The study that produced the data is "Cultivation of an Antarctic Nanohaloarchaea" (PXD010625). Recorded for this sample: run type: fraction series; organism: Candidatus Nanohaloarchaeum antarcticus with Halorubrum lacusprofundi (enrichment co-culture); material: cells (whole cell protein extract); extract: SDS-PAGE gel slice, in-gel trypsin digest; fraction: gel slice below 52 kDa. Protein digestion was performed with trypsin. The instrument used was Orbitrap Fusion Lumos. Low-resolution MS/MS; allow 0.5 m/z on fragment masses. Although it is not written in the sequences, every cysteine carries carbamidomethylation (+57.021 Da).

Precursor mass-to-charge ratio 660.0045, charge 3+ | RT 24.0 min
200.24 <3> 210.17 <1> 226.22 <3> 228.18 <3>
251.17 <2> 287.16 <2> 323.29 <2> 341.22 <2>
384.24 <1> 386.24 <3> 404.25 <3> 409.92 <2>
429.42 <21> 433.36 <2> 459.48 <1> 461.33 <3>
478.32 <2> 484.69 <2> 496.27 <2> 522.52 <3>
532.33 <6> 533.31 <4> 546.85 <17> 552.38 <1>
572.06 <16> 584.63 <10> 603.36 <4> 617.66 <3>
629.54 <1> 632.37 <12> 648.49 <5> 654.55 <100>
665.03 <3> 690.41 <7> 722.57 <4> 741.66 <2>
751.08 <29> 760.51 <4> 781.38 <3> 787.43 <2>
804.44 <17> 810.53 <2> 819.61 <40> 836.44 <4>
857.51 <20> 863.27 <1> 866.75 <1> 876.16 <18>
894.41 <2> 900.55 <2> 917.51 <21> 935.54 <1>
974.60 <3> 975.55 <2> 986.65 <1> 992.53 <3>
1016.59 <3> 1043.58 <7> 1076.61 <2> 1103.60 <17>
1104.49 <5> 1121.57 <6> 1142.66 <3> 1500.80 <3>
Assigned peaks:
  819.61 y16^2
  751.08 y15^2
  917.51 b9-H2O
  429.42 y8^2
  857.51 y8
  876.16 y17^2
  546.85 y16^3
  1103.60 b11-H2O
  572.06 y11^2
  632.37 y6
  584.63 y17^3
  1043.58 y10
  1121.57 b11
  836.44 b8
  760.51 y7
  722.57 y14^2
  974.60 b10-H2O
  386.24 y4-H2O
  522.52 y10^2
  461.33 b4-NH3
  404.25 y4
  200.24 a2
  992.53 b10
  1142.66 y11
  1500.80 y15
  617.66 y18^3
  810.53 y16-H2O^2
  478.32 b4
  975.55 b10-H2O iso1
  341.22 b3
  986.65 y9
  935.54 b9
Peptide: QVIHGDADVGEPKVESAAR (0.99)
PTMs: none | Molecular formula: C83H136N26O30 | Calculated monoisotopic mass: 1976.9916 Da | Backbone bonds with an ion: 12 of 18 | Residues whose order the peaks leave open: D6-D8, V14-E15, S16-R19